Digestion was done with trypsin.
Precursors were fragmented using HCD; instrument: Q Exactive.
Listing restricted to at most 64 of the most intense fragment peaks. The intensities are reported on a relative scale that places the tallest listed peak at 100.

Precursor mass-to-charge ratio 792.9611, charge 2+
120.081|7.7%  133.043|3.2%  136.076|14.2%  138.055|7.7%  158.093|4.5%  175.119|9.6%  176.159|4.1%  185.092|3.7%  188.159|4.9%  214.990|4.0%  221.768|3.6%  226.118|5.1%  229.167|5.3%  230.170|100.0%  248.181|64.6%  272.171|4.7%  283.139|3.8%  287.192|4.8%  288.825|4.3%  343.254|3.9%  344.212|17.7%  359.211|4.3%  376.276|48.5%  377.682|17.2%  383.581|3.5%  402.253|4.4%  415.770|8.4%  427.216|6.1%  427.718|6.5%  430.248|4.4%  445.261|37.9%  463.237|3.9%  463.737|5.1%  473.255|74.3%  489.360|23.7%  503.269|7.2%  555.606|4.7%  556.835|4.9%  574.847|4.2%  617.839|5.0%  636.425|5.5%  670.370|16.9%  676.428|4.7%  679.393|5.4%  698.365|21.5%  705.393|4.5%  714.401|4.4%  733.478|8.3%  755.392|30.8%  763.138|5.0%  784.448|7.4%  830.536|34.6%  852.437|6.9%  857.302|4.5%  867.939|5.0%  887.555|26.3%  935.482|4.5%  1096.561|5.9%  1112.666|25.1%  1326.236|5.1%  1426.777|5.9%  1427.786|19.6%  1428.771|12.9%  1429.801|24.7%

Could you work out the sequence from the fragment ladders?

With a charge of 2+, the precursor at m/z 792.9611 amounts to 1583.908 Da as a neutral molecule.

y ions: C-terminus first, starting mass water plus a proton (19.018):
y1 376.276: +357.258 = K(+229.16)
y2 489.360: +113.084 = L/I
y3 636.425: +147.065 = F
y4 733.478: +97.053 = P
y5 830.536: +97.058 = P
y6 887.555: +57.019 = G
y8 1112.666: +225.111 = a mass that would fit P + Q
Spacing between the final y ion and MH+: 472.25 = a mass that would fit D + Q, or E + N, or G + W, after taking off the terminal +229.16

b series from the N-terminal end, starting value H+ (1.007):
b1 287.192: +286.185 = G with the terminal +229.16
b2 344.212: +57.020 = G
b3 473.255: +129.043 = E
b5 698.365: +225.110 = a mass that would fit P + Q
b6 755.392: +57.027 = G
b7 852.437: +97.045 = P
b9 1096.561: +244.124 = a mass that would fit F + P, or L/I + M
Last b -> MH+ - H2O (whole peptide): 470.34 = a mass that would fit K(+229.16) + L/I

These singly charged ions give only part of the sequence: [+229.1629]-GGE{225.110}GPPFLK[+229.1629]. Read L as L or I.

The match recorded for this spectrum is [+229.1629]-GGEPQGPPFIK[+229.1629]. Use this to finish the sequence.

The gap of 225.110 is PQ, calculated 225.111.
Calculated mass 1583.908 Da; observed 1583.908 Da.

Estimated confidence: high
Matched peaks: 376.276 -> y1; 489.360 -> y2; 636.425 -> y3; 733.478 -> y4; 830.536 -> y5; 415.770 -> y5 2+; 887.555 -> y6; 1112.666 -> y8; 556.835 -> y8 2+; 287.192 -> b1; 344.212 -> b2; 473.255 -> b3; 698.365 -> b5; 755.392 -> b6; 852.437 -> b7; 1096.561 -> b9; 445.261 -> a3; 670.370 -> a5; 784.448 -> precursor-NH3 2+; 226.118 -> int. PQ; 283.139 -> int. PQG; 120.081 -> Imm-F; 230.170 -> cleaved tag